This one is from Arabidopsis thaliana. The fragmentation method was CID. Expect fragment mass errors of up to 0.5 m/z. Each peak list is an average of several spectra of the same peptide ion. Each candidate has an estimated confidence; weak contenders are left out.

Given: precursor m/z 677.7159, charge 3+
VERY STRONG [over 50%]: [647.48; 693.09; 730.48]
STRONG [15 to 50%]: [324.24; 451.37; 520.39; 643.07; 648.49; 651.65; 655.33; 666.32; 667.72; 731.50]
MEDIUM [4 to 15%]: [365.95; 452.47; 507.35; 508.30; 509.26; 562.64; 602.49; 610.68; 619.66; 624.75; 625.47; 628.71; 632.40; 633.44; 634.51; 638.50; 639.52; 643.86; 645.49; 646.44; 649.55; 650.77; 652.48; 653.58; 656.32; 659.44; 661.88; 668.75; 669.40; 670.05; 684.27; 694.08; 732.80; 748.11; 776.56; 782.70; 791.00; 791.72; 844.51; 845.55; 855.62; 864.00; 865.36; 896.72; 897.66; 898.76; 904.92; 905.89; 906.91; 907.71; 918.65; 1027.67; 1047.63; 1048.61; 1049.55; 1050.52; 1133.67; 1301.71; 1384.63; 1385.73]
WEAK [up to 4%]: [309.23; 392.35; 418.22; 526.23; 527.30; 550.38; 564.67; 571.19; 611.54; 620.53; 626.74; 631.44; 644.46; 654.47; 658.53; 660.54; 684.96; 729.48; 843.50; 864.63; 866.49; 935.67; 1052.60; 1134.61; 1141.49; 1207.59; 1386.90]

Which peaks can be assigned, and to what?
y1 +K[+304.2054] at 451.37 | y2 +V at 550.38 | y3 +P at 647.48 | y3++ at 324.24 | y4 +E at 776.56 | y7 +ENN at 1133.67 | y9 +PA at 1301.71 | y9++ at 651.65 | b1 +[+304.2054]-S at 392.35 | b2 +Q at 520.39 | b4 +PI at 730.48 | b7 +PAE at 1027.67 | b9++ +NN at 628.71 | b10 +E at 1384.63 | b10++ at 693.09 | b12++ +PV at 791.00 | y1 isotope at 452.47 | y3 isotope at 648.49 | b4 isotope at 731.50 | y7 isotope at 1134.61 | b10 isotope at 1385.73

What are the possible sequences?
1. [+304.2054]-SQPIPAENNEPVK[+304.2054] (99%)

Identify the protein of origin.
Protein disulfide isomerase-like 1-1 (PDIL1-1, Q9XI01), residues 365 to 377; it is shared, with other genes numbering 1.

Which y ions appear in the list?
y1, y2, y3, y4, y7 and y9.

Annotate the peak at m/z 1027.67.
The ion observed at m/z 1027.67 is b7. It represents the first 7 residues (SQPIPAE), charge 1+.